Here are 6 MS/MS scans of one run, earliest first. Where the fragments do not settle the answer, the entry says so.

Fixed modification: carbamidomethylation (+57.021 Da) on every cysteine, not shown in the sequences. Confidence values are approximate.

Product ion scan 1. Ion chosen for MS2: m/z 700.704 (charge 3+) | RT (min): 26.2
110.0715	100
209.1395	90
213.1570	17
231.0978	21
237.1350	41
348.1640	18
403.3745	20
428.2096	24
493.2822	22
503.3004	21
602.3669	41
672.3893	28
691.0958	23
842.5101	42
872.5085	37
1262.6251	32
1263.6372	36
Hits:
- HVEAQVIADQHGNVVVAGTR (60%)
Precursor neutral mass: 2099.090 Da
Fragment annotation: 110.0715 imm H; 209.1395 a2; 237.1350 b2; 348.1640 b3-H2O; 503.3004 y5; 602.3669 y6; 872.5085 y9

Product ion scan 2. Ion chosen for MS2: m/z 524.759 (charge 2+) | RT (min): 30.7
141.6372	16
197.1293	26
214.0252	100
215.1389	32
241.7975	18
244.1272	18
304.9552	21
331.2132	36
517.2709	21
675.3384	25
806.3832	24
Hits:
- ELMSAADVGR (90%)
Mods: none; Molecular formula: C42H73N13O16S; Explained intensity: 41%; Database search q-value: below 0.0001; Protein's organism: Mycobacterium tuberculosis; Precursor neutral mass: 1047.503 Da
Fragment annotation: 215.1389 a2; 331.2132 y3; 517.2709 y5; 675.3384 y7; 806.3832 y8

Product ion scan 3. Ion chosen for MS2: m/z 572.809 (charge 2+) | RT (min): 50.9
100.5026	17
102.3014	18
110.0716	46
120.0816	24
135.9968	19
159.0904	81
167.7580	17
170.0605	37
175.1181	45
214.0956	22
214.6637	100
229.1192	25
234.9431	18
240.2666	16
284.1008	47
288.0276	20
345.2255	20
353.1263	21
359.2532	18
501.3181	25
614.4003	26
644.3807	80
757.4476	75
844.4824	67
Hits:
- WNSIAEVIGR (99%)
Mods: none; Molecular formula: C51H81N15O15; Explained intensity: 50%; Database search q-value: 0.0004; Precursor neutral mass: 1143.603 Da
Fragment annotation: 159.0904 imm W; 175.1181 y1; 229.1192 internal EV; 284.1008 b2-NH3; 345.2255 y3; 644.3807 y6; 757.4476 y7; 844.4824 y8

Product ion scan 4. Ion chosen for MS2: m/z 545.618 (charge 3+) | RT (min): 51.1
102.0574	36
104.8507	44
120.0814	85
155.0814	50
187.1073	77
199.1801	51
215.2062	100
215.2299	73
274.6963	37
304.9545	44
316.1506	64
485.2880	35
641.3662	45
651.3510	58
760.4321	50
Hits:
- SDLLEANGAIFTAQGK (60%)
Precursor neutral mass: 1633.832 Da
Fragment annotation: 120.0814 imm F; 187.1073 y2-NH3; 316.1506 b3; 651.3510 y6

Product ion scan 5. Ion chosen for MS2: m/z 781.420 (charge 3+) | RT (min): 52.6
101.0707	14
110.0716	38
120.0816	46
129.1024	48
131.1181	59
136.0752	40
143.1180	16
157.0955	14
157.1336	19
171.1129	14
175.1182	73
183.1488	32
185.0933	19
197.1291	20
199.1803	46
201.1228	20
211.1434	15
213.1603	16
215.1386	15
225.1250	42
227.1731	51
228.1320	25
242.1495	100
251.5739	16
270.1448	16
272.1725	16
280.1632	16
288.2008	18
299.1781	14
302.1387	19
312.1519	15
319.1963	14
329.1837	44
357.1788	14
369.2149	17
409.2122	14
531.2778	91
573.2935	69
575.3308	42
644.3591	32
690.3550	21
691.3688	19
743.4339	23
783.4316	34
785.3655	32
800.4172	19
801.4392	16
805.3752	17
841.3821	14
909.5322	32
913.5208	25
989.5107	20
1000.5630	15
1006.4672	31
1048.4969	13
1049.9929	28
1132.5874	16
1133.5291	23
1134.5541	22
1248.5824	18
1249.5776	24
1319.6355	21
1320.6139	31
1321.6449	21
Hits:
- ILVQANEAETTTASGLVIPDTAK (90%)
Mods: none; Molecular formula: C101H172N26O37; Explained intensity: 21%; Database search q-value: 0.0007; Protein's organism: Mycobacterium tuberculosis; Precursor neutral mass: 2341.238 Da
Fragment annotation: 101.0707 imm Q; 129.1024 y1-H2O; 199.1803 a2; 201.1228 y2-NH3; 227.1731 b2; 319.1963 y3; 531.2778 y5; 644.3591 y6; 743.4339 y7; 913.5208 y9; 1000.5630 y10
Probably mixed in: LQSPLAEGSHADGSAIDDTWLR, charge 3, m/z 780.38; its peaks: 175.1182 y1; 242.1495 b2; 288.2008 y2; 575.3308 y4; 690.3550 y5; 805.3752 y6; 1248.5824 y11

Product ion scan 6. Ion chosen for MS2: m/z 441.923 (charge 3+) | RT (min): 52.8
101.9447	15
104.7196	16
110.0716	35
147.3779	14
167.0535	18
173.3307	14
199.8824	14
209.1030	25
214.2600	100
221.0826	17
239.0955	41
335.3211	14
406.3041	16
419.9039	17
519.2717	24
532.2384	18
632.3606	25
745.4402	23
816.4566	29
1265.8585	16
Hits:
- VSLAHALIGWTR (90%)
Mods: none; Molecular formula: C61H98N18O15; Explained intensity: 28%; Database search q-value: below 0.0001; Precursor neutral mass: 1322.747 Da
Fragment annotation: 110.0716 imm H; 519.2717 y4; 632.3606 y5; 745.4402 y6; 816.4566 y7

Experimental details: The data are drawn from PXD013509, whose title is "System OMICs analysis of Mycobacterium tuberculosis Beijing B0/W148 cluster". Species sampled: Mycobacterium tuberculosis. Cells grown statically in Middlebrook 7H9 with OADC, bead-beating lysis, SDS/DTT, 1D SDS-PAGE, in-gel trypsin digestion (fractionated or total load), C18 cleanup; nano-LC C18 with Q Exactive HF, data-dependent top-25 HCD. Sample conditions: material: cells; medium: Middlebrook 7H9 with OADC; extract: whole-cell lysate, in-gel trypsin digest. enzyme=trypsin.